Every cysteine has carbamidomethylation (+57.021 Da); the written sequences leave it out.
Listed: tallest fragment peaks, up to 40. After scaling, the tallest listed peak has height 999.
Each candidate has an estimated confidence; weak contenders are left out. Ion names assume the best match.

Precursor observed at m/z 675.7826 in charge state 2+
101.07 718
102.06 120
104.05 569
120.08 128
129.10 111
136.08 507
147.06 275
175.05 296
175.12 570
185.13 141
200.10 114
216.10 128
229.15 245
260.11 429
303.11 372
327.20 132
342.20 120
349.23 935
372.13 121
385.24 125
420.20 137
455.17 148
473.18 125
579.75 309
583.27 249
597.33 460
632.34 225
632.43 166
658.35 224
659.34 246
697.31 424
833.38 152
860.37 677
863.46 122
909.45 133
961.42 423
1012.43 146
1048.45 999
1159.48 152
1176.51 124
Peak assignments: 175.12 y1, 420.20 y3, 583.27 y4, 697.31 y5, 860.37 y6, 961.42 y7, 1048.45 y8, 1176.51 y9, 175.05 b1, 303.11 b2, 1159.48 y9-NH3, 579.75 y9-H2O++, 372.13 b3-H2O, 473.18 b4-H2O, 147.06 a1, 216.10 int(QS), 101.07 immonium Q, 104.05 immonium M, 136.08 immonium Y
Match: (carb)-MQSTYNYNMR (near certain)
Modifications: carbamylation on the N-terminus
Formula: C55H83N17O19S2
Theoretical neutral mass: 1349.5493 Da
Precursor error: +1.0 ppm
Intensity explained: 61%
Stretches of unproven order: N8-M9

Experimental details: Source species: Homo sapiens. Sample conditions: material: cells; strain: 143B.TK- and its rho0 derivative (mixed); method: SILAC labelling, Q Exactive; silac mix: rho0 cells versus parental 143B.TK- cells. Cleaved with trypsin. Fragmented using HCD.